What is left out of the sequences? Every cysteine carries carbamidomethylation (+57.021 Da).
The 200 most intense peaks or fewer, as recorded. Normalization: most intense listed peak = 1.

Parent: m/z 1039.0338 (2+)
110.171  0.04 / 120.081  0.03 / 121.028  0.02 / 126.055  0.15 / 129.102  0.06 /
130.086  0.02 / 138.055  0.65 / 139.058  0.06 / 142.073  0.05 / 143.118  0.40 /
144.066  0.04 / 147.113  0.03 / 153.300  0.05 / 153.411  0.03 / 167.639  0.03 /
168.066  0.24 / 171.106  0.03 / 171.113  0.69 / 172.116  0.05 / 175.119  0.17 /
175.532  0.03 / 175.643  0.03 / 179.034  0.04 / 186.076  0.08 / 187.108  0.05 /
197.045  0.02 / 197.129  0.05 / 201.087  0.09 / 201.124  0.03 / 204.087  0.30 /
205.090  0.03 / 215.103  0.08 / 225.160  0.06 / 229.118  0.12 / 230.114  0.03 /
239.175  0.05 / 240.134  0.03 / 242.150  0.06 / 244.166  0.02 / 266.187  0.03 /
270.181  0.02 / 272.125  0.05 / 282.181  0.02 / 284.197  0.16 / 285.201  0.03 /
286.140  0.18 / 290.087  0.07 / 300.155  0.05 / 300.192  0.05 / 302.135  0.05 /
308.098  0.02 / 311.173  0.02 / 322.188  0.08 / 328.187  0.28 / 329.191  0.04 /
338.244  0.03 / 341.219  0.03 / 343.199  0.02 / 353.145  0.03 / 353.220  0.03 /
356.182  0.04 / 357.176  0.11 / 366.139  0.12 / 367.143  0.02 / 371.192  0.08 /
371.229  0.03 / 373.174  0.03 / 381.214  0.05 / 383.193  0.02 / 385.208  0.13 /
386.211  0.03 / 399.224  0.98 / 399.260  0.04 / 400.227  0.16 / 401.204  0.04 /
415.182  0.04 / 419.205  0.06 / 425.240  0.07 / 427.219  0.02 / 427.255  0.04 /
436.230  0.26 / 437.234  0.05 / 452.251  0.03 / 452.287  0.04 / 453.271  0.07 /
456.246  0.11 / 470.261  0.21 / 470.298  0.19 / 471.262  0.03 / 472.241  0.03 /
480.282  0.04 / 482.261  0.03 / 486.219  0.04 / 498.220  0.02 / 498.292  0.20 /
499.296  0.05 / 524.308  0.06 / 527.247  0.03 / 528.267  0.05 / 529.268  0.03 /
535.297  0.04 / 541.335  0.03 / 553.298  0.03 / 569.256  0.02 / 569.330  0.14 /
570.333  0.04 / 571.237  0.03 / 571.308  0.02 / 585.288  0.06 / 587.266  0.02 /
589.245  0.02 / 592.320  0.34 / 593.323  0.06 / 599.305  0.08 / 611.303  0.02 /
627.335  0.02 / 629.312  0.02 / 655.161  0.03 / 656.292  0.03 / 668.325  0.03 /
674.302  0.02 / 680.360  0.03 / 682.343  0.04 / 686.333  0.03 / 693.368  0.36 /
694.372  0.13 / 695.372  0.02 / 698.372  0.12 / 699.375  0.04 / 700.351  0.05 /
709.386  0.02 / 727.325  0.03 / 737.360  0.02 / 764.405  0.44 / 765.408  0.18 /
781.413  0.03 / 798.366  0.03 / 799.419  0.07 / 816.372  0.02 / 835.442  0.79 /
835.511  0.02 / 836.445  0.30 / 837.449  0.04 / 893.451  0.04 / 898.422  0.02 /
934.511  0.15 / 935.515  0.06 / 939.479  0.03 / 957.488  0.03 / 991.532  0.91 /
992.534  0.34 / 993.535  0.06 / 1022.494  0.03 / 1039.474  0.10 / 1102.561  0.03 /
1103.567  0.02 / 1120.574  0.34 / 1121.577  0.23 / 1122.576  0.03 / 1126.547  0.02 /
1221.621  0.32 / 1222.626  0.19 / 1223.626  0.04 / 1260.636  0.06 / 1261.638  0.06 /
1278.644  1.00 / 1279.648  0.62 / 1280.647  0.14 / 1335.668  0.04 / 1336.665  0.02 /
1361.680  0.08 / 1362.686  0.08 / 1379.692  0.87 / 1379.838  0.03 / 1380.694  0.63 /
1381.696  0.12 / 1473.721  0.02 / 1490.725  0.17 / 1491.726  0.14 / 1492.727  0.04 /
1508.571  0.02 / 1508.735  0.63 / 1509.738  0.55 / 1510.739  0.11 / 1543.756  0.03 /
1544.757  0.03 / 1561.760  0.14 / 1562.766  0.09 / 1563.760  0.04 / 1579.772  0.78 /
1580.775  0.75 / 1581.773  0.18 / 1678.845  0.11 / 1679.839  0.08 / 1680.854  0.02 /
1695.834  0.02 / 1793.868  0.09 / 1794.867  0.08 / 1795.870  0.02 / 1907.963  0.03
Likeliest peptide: AVLDVAETGTEGVAATGVNFR - 99%
Mods: none | From protein: Serine protease inhibitor A3C (Serpina3c, P29621) | Location: 359-379 | Measured neutral mass: 2076.053 Da | Order not shown by the fragments: A1-V2
Ion assignments: 120.081 -> Imm-F | 143.118 -> a2 | 171.113 -> b2 | 172.116 -> b2 iso1 | 175.119 -> y1 | 187.108 -> int(DV-CO) | 201.087 -> int(AE) | 201.124 -> int(LD-CO) | 215.103 -> int(DV) | 229.118 -> int(LD) | 230.114 -> int(ATG) | 242.150 -> int(VAA) | 266.187 -> b3-H2O | 284.197 -> b3 | 285.201 -> b3 iso1 | 286.140 -> int(DVA) | 300.155 -> int(VAE) | 302.135 -> int(AET) | 322.188 -> y2 | 328.187 -> int(VLD) | 329.191 -> int(VLD) iso1 | 343.199 -> int(VAAT) | 357.176 -> int(EGVA) | 371.229 -> a4 | 381.214 -> b4-H2O | 399.224 -> b4 | 400.227 -> b4 iso1 | 401.204 -> int(VAET) | 415.182 -> int(DVAE) | 419.205 -> y3-NH3 | 427.255 -> int(VLDV) | 436.230 -> y3 | 437.234 -> y3 iso1 | 470.298 -> a5 | 480.282 -> b5-H2O | 498.292 -> b5 | 499.296 -> b5 iso1 | 535.297 -> y4 | 541.335 -> a6 | 569.330 -> b6 | 570.333 -> b6 iso1 | 592.320 -> y5 | 593.323 -> y5 iso1 | 680.360 -> b7-H2O | 693.368 -> y6 | 694.372 -> y6 iso1 | 695.372 -> y6 iso2 | 698.372 -> b7 | 699.375 -> b7 iso1 | 764.405 -> y7 | 765.408 -> y7 iso1 | 781.413 -> b8-H2O | 799.419 -> b8 | 835.442 -> y8 | 836.445 -> y8 iso1 | 837.449 -> y8 iso2 | 934.511 -> y9 | 935.515 -> y9 iso1 | 939.479 -> b10-H2O | 957.488 -> b10 | 991.532 -> y10 | 992.534 -> y10 iso1 | 993.535 -> y10 iso2 | 1102.561 -> y11-H2O | 1103.567 -> y11-H2O iso1 | 1120.574 -> y11 | 1121.577 -> y11 iso1 | 1122.576 -> y11 iso2 | 1221.621 -> y12 | 1222.626 -> y12 iso1 | 1223.626 -> y12 iso2 | 1260.636 -> y13-H2O | 1261.638 -> y13-H2O iso1 | 1278.644 -> y13 | 1279.648 -> y13 iso1 | 1280.647 -> y13 iso2 | 1361.680 -> y14-H2O | 1362.686 -> y14-H2O iso1 | 1379.692 -> y14 | 1380.694 -> y14 iso1 | 1381.696 -> y14 iso2 | 1490.725 -> y15-H2O | 1491.726 -> y15-H2O iso1 | 1492.727 -> y15-H2O iso2 | 1508.735 -> y15 | 1509.738 -> y15 iso1 | 1510.739 -> y15 iso2 | 1561.760 -> y16-H2O | 1562.766 -> y16-H2O iso1 | 1563.760 -> y16-H2O iso2 | 1579.772 -> y16 | 1580.775 -> y16 iso1 | 1581.773 -> y16 iso2 | 1678.845 -> y17 | 1679.839 -> y17 iso1 | 1680.854 -> y17 iso2 | 1793.868 -> y18 | 1794.867 -> y18 iso1 | 1795.870 -> y18 iso2

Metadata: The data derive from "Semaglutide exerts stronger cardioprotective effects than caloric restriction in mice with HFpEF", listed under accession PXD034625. The sample analysed here came from Mus musculus. Digested with trypsin. Fragmented using HCD.